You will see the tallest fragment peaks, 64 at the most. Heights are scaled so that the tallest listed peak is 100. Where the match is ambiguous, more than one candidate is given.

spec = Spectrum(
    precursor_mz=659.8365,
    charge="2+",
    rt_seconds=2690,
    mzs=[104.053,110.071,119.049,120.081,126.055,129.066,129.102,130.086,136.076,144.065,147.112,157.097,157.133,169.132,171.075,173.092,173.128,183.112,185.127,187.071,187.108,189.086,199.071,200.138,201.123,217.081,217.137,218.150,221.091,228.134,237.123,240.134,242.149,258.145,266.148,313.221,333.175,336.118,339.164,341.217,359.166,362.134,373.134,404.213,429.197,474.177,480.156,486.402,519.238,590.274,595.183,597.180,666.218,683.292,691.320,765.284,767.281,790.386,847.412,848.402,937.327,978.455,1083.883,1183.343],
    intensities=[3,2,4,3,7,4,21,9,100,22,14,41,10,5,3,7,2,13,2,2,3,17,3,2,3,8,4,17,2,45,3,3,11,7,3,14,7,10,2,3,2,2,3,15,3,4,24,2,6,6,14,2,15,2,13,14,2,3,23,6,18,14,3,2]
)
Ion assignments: M immonium at 104.053 | a2+ at 129.102 | y1-NH3+ at 130.086 | y1+ at 147.112 | b2+ at 157.097 | a3+ at 200.138 | y2-NH3+ at 201.123 | y2+ at 218.150 | b3+ at 228.134 | internal GVT-H2O at 240.134 | internal GAI at 242.149 | internal GVT at 258.145 | a4+ at 313.221 | y3+ at 333.175 | b4+ at 341.217 | internal ADAD at 373.134 | y4+ at 404.213 | y5+ at 519.238 | y6+ at 590.274 | y7+ at 691.320 | y8+ at 790.386 | y9+ at 847.412 | y10+ at 978.455
Top hit: VGAIMGVTADADAK
Chance of being right: 0.99
Could also be: nothing close
Intensity explained: 44%; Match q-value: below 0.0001; Precursor neutral mass: 1317.658 Da

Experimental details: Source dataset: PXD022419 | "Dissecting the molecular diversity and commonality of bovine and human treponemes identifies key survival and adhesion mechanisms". Enzymatic digestion was performed using trypsin. The experiment used Q Exactive as its mass spectrometer.